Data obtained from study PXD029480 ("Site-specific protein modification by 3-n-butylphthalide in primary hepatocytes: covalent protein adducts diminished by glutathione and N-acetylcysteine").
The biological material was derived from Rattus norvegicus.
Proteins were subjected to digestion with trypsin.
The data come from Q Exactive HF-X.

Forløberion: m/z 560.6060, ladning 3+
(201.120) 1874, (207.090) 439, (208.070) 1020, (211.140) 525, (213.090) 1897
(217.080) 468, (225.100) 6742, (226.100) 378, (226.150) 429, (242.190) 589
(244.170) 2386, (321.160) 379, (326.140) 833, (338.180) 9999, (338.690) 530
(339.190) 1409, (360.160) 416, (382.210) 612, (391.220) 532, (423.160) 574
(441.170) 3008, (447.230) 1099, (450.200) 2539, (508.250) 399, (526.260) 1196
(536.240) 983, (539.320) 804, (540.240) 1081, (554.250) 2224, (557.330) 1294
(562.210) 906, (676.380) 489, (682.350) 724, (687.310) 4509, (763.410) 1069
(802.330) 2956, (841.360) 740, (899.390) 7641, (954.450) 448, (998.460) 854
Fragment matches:
mz,ion
338.180,y2 +YR
540.240,y4 +SD
687.310,y5 +F
802.330,y6 +D
899.390,y7 +P
450.200,y7²⁺
998.460,y8 +V
225.100,b2 +SH
326.140,b3 +T
441.170,b4 +D
554.250,b5 +I
682.350,b6 +K
391.220,b7²⁺ +V
321.160,y2-NH3
207.090,b2-H2O
423.160,b4-H2O
536.240,b5-H2O
763.410,b7-H2O
382.210,b7-H2O²⁺
526.260,a5
217.080,internal TD
562.210,internal PDFSD
Possible sequences:
1) SHTDIKVPDFSDYR (prob. 99%)
Modifications: none
Intensity explained: 75%
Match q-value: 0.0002
Protein match: Cytochrome b-c1 complex subunit Rieske, mitochondrial (Uqcrfs1, P20788)
Protein positions: 79-92
Protein's organism: Rattus norvegicus
Measured neutral mass: 1678.796 Da
Peptide ends: one end was not made by the enzyme